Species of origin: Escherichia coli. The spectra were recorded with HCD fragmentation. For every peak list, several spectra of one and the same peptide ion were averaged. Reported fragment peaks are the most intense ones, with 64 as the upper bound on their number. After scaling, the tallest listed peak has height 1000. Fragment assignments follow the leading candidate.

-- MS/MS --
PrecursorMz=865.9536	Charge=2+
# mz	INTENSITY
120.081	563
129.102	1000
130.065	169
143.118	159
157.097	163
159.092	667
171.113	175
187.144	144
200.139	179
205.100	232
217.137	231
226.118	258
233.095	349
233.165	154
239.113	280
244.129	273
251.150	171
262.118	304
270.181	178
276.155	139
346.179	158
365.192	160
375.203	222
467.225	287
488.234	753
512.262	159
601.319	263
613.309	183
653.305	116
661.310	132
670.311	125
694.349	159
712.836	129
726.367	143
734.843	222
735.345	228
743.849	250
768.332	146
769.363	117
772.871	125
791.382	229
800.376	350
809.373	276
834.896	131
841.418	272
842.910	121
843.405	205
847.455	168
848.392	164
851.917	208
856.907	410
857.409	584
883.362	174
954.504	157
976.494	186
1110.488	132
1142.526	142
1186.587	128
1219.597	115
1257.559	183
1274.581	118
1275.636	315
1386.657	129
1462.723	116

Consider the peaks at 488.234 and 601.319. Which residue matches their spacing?
They sit 113.085 apart, and that matches leucine or isoleucine (L/I) (residue mass 113.084).

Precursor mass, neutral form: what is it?
By the relation M = (m/z − 1.00728) × 2, M is 1729.893 Da.

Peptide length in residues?
15 residues.

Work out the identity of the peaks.
y2 +EK at 276.155 | y4 +PD at 488.234 | y5 +L at 601.319 | y7 +FV at 847.455 | y8 +E at 976.494 | y11 +GEL at 1275.636 | b2 +GL at 171.113 | b3 +V at 270.181 | y1-H2O at 129.102 | a2 at 143.118 | immonium F at 120.081 | immonium W at 159.092

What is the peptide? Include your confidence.
GLVWGELEFVLPDEK (prob. 0.99)

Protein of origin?
DNA helicase IV (helD, P15038), residues 51 to 65.

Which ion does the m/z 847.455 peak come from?
m/z 847.455 is labelled y7, which refers to the last 7 residues (FVLPDEK), charge 1+.